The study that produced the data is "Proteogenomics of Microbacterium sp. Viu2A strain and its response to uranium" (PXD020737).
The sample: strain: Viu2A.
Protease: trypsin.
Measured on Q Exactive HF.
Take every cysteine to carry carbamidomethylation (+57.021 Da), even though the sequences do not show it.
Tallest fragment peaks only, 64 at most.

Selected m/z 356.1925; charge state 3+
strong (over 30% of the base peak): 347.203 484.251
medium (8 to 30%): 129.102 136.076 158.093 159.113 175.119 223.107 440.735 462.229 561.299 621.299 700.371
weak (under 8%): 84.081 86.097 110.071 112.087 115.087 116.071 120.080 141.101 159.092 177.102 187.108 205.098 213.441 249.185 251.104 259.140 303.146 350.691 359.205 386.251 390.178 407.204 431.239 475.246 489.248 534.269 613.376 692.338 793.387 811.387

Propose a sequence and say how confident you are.
VSYRVDATR 99%

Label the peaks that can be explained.
y8^2+ = 484.251; y3 = 347.203; y1 = 175.119; y7^2+ = 440.735; y4-17^2+ = 223.107; a2 = 159.113; y5 = 561.299; y4 = 462.229; y6-17 = 700.371; Y immonium = 136.076; y1-17 = 158.093; R-17 immonium = 112.087; internal-SYR = 407.204; internal-SY = 251.104; y6^2+ = 359.205; b2 = 187.108; y8-18^2+ = 475.246; y2-17 = 259.140; y6-17^2+ = 350.691; b4-17 = 489.248; internal-YRVD = 534.269